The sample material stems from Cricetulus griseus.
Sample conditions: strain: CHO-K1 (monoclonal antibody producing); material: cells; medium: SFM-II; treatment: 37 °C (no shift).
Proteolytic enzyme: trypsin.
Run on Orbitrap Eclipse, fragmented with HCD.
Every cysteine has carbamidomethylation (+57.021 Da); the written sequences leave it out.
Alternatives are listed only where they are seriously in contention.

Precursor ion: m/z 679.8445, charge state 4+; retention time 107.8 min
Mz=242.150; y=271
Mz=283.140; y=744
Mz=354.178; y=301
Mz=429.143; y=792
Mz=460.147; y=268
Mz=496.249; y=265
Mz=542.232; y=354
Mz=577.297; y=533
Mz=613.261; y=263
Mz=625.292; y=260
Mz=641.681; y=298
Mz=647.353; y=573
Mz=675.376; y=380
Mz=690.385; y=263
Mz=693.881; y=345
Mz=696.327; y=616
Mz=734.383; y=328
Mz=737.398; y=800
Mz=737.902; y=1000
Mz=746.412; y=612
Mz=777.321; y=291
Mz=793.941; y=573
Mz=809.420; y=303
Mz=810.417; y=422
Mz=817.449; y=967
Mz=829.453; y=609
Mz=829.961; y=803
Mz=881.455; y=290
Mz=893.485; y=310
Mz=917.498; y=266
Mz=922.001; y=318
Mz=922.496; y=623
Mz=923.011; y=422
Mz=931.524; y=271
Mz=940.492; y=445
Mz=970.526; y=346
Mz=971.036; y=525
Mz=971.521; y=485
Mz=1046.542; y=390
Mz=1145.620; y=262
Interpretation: ETCSLWPGQALSLQVEQVLHHQR [0.99]
Mods: only the fixed ones; Error: -2.3 ppm; Bonds covered: 12 of 22; Observed mass: 2715.349 Da
Fragment matches: 283.140: int PGQ; 354.178: int PGQA; 460.147: b4-H2O; 577.297: y4; 647.353: y17+++; 690.385: y5; 693.881: y11++; 737.398: y12++; 737.902: y12++ isotope; 777.321: b6; 793.941: y13++; 829.453: y14++; 829.961: y14++ isotope; 893.485: y15++; 917.498: y7; 922.001: y16++; 922.496: y16++ isotope; 970.526: y17++; 971.036: y17++ isotope; 1046.542: y8; 1145.620: y9